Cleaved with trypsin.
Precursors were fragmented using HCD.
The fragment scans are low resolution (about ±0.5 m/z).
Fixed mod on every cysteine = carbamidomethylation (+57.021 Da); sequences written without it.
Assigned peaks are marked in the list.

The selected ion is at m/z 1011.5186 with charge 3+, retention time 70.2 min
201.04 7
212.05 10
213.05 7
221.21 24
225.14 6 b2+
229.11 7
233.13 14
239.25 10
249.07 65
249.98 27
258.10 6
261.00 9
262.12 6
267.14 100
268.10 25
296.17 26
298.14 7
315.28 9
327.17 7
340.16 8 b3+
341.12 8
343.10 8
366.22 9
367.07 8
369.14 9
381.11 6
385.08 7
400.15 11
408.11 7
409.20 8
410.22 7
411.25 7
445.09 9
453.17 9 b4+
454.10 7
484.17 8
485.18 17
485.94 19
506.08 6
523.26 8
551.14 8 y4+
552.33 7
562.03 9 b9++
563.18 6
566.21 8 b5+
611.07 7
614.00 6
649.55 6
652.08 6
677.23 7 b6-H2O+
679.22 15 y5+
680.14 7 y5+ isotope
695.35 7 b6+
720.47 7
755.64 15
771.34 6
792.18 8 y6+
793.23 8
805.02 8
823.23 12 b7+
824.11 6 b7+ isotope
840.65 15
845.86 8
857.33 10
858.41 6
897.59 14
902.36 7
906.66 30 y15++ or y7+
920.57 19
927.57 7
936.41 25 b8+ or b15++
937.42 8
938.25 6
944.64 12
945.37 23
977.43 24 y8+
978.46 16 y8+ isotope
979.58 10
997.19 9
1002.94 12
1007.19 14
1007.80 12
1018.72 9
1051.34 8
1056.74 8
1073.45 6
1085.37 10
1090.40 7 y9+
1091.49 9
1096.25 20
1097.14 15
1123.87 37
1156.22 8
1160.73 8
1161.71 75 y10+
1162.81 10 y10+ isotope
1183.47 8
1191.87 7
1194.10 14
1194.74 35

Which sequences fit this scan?
SHDLIEQIWVENPYFALANIQNYVR (near certain)

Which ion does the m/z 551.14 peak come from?
Identity of m/z 551.14: y4+ - the last 4 residues (NYVR), charge 1+.

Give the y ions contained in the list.
y4, y5, y6, y8, y9 and y10.

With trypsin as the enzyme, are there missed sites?
None present.